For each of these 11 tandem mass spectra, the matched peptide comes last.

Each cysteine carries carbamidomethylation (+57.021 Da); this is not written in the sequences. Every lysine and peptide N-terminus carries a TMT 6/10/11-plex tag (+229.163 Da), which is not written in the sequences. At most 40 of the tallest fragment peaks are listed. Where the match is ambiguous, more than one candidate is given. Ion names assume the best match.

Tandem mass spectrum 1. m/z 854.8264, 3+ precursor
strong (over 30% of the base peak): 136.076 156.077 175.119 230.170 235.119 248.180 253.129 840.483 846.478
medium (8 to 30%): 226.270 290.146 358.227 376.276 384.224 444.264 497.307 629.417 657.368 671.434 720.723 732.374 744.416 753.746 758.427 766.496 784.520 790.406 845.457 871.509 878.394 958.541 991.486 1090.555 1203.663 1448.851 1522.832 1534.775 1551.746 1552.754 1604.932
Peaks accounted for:
ion	m/z
imm. Y	136.076
cleaved tag	230.170
y1	376.276
b2	444.264
y4	629.417
b5	732.374
b6	845.457
b7	958.541
y11	1448.851
y13	1604.932
Potential peptides:
  VN(deam)NSSLIGVGYTQTLRPGVK: 85%
  none of these: 15%

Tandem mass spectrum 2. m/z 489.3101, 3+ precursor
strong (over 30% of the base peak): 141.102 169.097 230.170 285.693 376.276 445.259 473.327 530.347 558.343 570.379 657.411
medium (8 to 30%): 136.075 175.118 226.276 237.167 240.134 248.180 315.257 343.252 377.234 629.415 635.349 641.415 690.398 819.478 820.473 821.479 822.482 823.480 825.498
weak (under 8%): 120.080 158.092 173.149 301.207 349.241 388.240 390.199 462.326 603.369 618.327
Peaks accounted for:
ion	m/z
internal PA-28	141.102
internal PA	169.097
cleaved tag	230.170
y2^2	237.167
internal PAA	240.134
y3^2	285.693
b1	301.207
y1	376.276
b2	388.240
b3	445.259
y2	473.327
a4	530.347
b4	558.343
y3	570.379
a5	629.415
y4	641.415
b5	657.411
b7	825.498
Potential peptides:
  ASGLVPAAPPK: 99%

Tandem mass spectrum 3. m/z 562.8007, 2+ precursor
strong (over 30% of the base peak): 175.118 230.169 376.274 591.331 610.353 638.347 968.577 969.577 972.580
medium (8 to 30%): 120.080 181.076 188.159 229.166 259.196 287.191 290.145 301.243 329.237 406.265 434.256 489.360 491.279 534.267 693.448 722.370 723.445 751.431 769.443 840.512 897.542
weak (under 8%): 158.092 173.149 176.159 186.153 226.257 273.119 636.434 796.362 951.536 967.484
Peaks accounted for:
ion	m/z
imm. F	120.080
y1-17	158.092
y1	175.118
cleaved tag	230.169
y2-17	273.119
y2	290.145
a1	301.243
b1	329.237
y4	534.267
b3	591.331
b4	722.370
y6	796.362
Potential peptides:
  VFDMLN(deam)R: 99%

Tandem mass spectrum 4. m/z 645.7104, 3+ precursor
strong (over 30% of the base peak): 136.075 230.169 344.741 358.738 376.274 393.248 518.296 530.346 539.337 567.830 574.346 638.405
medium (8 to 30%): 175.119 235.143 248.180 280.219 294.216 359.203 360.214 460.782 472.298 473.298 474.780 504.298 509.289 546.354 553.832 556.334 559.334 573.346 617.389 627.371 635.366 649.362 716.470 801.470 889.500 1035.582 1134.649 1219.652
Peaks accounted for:
ion	m/z
imm. Y	136.075
cleaved tag	230.169
b1^2	294.216
b2^2	358.738
y1	376.274
b3^2	393.248
b4^2	474.780
b5-18^2	509.289
b5^2	518.296
y2	539.337
b6^2	567.830
y3	638.405
b7^2	649.362
b2	716.470
y4	801.470
b5	1035.582
b6	1134.649
y8	1219.652
Potential peptides:
  KES(-h2o)YSVYVYK: 90%

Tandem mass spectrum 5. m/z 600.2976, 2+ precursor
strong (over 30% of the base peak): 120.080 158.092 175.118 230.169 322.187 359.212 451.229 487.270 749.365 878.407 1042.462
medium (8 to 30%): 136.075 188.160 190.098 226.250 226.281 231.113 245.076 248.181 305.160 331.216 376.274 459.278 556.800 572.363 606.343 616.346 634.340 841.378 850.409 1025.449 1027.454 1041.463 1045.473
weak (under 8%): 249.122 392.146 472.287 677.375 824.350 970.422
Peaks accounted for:
ion	m/z
imm. F	120.080
y1-17	158.092
y1	175.118
cleaved tag	230.169
internal N(deam)E	245.076
y2-17	305.160
y2	322.187
a1	331.216
b1	359.212
internal FN(deam)E	392.146
y3	451.229
a2	459.278
b2	487.270
a3	606.343
b3	634.340
b4	749.365
y6-17	824.350
y6	841.378
a5	850.409
b5	878.407
Potential peptides:
  EQFN(deam)EFR: 99%

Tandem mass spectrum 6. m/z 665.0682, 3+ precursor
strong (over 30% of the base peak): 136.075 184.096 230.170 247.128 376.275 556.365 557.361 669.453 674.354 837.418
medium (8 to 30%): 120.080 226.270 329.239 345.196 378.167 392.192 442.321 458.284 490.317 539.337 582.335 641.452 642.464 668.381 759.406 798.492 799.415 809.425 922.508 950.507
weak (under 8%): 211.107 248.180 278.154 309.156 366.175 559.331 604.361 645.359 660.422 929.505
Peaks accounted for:
ion	m/z
cleaved tag	230.170
internal HLD	366.175
y1	376.275
b2	442.321
y2	490.317
b3-17	539.337
b3	556.365
b8^2	582.335
y3	604.361
a4	641.452
b4	669.453
b5	798.492
Potential peptides:
  LVNLQ(deam)HLDLLNNK: 98%

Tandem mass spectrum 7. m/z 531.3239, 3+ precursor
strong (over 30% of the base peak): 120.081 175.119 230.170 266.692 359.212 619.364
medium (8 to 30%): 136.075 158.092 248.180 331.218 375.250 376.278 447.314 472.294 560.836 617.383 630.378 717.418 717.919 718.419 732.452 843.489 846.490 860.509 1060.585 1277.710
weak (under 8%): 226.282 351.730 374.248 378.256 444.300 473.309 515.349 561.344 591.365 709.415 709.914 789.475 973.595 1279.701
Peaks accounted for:
ion	m/z
imm. F	120.081
y1-17	158.092
y1	175.119
cleaved tag	230.170
y2^2	266.692
a1	331.218
b1	359.212
a2	444.300
b2	472.294
y2-17	515.349
y8^2	560.836
a3	591.365
y9^2	617.383
b3	619.364
y3-17	630.378
b4	732.452
b5	789.475
y6-17	843.489
b6	846.490
y6	860.509
y7	973.595
b8	1060.585
Potential peptides:
  Q(deam)IFLGGVDKR: 99%

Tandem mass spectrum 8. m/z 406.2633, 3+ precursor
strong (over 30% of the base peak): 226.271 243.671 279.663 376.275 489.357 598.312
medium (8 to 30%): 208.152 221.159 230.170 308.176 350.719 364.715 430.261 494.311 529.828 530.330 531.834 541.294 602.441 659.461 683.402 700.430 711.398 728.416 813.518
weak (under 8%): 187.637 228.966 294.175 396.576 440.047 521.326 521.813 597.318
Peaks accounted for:
ion	m/z
cleaved tag	230.170
b3^2	279.663
b4^2	308.176
b5^2	364.715
y1	376.275
y2	489.357
b3-17	541.294
b4-17	598.312
y3	602.441
y4	659.461
a5	700.430
b5-17	711.398
b5	728.416
Potential peptides:
  RGN(deam)GLIK: 90%

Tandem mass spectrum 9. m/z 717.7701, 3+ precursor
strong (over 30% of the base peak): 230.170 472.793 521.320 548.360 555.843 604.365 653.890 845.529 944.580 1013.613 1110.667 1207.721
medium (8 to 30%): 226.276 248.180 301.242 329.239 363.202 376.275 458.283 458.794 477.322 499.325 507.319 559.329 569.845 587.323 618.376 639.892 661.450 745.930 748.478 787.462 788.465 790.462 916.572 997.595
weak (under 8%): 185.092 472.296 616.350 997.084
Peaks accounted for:
ion	m/z
internal PS	185.092
cleaved tag	230.170
a1	301.242
b1	329.239
internal PPPA	363.202
y1	376.275
b2	458.283
y7^2	458.794
b4^2	472.793
y2	477.322
y8^2	507.319
b5^2	521.320
y3	548.360
y9^2	555.843
a3	559.329
b6^2	569.845
b3	587.323
y10^2	604.365
internal EEK	616.350
b7^2	618.376
b8^2	653.890
y4	661.450
b10^2	745.930
y5	748.478
y6	845.529
y7	916.572
b4	944.580
y8	1013.613
y9	1110.667
y10	1207.721
Potential peptides:
  VEEKPPPAPSIATK: 99%

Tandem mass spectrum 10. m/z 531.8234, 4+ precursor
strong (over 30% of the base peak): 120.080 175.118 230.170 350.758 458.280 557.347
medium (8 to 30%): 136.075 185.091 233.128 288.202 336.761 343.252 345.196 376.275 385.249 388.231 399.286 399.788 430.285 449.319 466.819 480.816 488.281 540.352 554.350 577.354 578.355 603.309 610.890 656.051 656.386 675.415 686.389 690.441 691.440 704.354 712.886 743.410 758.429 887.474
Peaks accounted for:
ion	m/z
imm. F	120.080
imm. Y	136.075
y1	175.118
cleaved tag	230.170
y2	288.202
b1	343.252
b2^2	350.758
y6^2	388.231
b3^2	399.286
b4^2	480.816
b5^2	554.350
b6^2	610.890
b7^2	675.415
y11^2	712.886
y6-17	758.429
y7-17	887.474
Potential peptides:
  LKPYFLEAYRPIR: 99%

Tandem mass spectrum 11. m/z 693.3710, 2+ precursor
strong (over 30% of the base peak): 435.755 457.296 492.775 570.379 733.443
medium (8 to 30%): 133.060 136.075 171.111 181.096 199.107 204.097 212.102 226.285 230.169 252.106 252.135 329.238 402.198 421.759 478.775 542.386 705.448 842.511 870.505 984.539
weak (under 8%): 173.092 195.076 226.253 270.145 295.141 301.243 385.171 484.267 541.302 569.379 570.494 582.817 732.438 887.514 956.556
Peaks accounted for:
ion	m/z
y1	133.060
imm. Y	136.075
internal PT-28	171.111
internal TA	173.092
internal PT-18	181.096
internal PT	199.107
y2	204.097
internal NP	212.102
cleaved tag	230.169
internal HN	252.106
internal PTA-18	252.135
internal PTA	270.145
a1	301.243
b1	329.238
y4-17	385.171
y4	402.198
b5^2	435.755
b2	457.296
b6-17^2	484.267
b6^2	492.775
b7^2	541.302
a3	542.386
b3	570.379
b8-18^2	582.817
a4	705.448
b4	733.443
a5	842.511
b5	870.505
b6	984.539
Potential peptides:
  VQIYHNPTAN: 99%

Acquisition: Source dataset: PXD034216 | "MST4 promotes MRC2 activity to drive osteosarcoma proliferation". This sample is of Homo sapiens origin. Sample conditions: strain: SaOS-2; material: osteosarcoma cells; tmt mix: MST4 overexpression and empty vector control, three replicates each. Digested with trypsin. The mass spectrometer used was Orbitrap Fusion, with HCD as the fragmentation method.